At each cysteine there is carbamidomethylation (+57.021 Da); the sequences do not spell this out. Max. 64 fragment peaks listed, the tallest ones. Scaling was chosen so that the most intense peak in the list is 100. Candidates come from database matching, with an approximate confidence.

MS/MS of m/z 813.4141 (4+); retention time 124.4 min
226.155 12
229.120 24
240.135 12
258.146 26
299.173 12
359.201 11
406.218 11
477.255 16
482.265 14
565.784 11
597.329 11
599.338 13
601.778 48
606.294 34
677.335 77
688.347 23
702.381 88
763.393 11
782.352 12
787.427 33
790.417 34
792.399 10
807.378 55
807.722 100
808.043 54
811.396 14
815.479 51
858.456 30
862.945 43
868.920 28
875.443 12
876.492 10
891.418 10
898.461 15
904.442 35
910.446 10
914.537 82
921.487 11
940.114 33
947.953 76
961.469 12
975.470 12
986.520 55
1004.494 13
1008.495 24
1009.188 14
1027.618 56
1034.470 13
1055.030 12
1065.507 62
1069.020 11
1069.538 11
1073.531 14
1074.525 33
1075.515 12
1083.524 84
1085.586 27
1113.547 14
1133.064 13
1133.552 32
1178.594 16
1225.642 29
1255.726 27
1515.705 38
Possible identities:
1. IKTSEEVAQVGTISAN[Deamidated]GEKEIGSMIAEAMQK 0.98
Theoretical neutral mass: 3249.6109 Da | Error: +5.1 ppm | Explained intensity: 46% | Precursor neutral mass: 3249.627 Da | Residues the ladder does not order: I1-E6, G17-E20, S23-M24, M29-K31
Peak labels: int EV (229.120), y2-17 (258.146), int VAQ (299.173), y3 (406.218), y4 (477.255), y5 (606.294), y6 (677.335), b6 (688.347), b7 (787.427), y7 (790.417), y15^2 (811.396), b8 (858.456), y16^2 (868.920), y17^2 (904.442), y18^2 (947.953), b9 (986.520), y19^2 (1004.494), y9 (1008.495), y20^2 (1055.030), y10 (1065.507), y21-18^2 (1074.525), y21^2 (1083.524), b10 (1085.586), b22-17^2 (1113.547), y22^2 (1133.064), y11 (1178.594), b12-18 (1225.642)

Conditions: Enzymatic digestion was performed using trypsin. The data come from Q Exactive.